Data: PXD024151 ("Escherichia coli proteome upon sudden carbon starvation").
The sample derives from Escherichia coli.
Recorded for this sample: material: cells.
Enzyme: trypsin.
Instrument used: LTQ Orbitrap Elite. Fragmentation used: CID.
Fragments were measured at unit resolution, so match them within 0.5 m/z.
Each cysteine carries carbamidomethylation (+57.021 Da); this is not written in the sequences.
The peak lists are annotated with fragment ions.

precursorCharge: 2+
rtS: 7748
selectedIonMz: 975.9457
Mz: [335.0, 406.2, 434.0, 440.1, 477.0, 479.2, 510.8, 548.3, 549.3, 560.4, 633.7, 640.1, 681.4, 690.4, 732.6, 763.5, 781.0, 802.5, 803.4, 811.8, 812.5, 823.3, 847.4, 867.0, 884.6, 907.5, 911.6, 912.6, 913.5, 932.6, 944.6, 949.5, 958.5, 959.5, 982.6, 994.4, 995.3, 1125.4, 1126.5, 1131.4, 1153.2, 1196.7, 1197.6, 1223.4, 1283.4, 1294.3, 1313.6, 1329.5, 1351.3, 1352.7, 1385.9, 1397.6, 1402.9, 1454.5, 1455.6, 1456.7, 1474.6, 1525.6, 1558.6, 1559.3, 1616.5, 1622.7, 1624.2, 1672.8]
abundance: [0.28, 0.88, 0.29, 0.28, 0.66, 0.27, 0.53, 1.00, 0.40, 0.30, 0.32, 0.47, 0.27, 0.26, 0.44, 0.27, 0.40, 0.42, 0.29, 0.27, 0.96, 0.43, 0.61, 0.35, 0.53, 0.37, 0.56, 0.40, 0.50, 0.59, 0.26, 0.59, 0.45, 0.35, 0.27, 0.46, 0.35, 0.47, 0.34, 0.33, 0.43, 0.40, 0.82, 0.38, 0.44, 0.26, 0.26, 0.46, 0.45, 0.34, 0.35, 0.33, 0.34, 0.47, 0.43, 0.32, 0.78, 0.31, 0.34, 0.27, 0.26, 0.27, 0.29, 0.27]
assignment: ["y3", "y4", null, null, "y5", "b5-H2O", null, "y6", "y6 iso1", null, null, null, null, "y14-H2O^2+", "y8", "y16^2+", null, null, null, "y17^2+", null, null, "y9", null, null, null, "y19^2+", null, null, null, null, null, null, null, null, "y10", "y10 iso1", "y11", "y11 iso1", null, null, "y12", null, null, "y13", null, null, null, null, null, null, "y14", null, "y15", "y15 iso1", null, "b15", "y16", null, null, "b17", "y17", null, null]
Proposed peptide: EAQPAGNSAMM(+15.99)DALAAAMGK
Match probability: 80%
Next best: EAQPAGNSAM(+15.99)MDALAAAMGK - 15%
Protein: Protein YhgF (yhgF, P46837); Protein's organism: Escherichia coli; Neutral mass: 1949.877 Da